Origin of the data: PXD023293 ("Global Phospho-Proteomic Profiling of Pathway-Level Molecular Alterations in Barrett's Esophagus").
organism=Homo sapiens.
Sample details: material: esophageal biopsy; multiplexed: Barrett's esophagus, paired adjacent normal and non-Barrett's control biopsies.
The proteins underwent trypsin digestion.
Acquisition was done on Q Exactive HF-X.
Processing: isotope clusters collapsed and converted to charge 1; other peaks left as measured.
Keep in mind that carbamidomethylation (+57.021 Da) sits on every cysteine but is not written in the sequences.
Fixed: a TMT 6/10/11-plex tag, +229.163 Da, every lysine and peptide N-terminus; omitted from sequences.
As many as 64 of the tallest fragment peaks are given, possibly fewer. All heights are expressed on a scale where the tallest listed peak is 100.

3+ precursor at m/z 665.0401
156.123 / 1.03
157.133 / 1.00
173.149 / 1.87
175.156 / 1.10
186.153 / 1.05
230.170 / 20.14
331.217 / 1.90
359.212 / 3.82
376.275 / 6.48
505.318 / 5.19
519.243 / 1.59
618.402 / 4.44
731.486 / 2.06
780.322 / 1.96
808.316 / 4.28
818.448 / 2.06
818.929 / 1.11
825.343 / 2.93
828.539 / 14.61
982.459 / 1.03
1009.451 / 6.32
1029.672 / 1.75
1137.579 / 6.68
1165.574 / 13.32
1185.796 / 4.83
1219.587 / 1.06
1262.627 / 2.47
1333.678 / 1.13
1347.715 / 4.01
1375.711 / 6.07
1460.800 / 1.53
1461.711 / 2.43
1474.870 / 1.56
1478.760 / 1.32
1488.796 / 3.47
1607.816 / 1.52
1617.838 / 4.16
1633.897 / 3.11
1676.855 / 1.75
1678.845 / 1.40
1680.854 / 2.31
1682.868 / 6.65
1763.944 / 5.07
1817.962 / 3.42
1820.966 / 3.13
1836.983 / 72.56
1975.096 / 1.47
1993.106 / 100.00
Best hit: ECCEKPLLEK
P(correct): 99%
Precursor mass error: -0.4 ppm
Matched intensity: 62%
Bond coverage: 8 of 9
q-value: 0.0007
What each peak is: 230.17 = intact tag | 331.22 = a1 | 359.21 = b1 | 376.28 = y1 | 505.32 = y2 | 519.24 = b2 | 618.40 = y3 | 731.49 = y4 | 780.32 = a4 | 808.32 = b4 | 828.54 = y5 | 1137.58 = a5 | 1165.57 = b5 | 1185.80 = y6 | 1262.63 = b6 | 1347.72 = a7 | 1375.71 = b7 | 1460.80 = a8 | 1474.87 = y8 | 1488.80 = b8 | 1617.84 = b9 | 1993.11 = precursor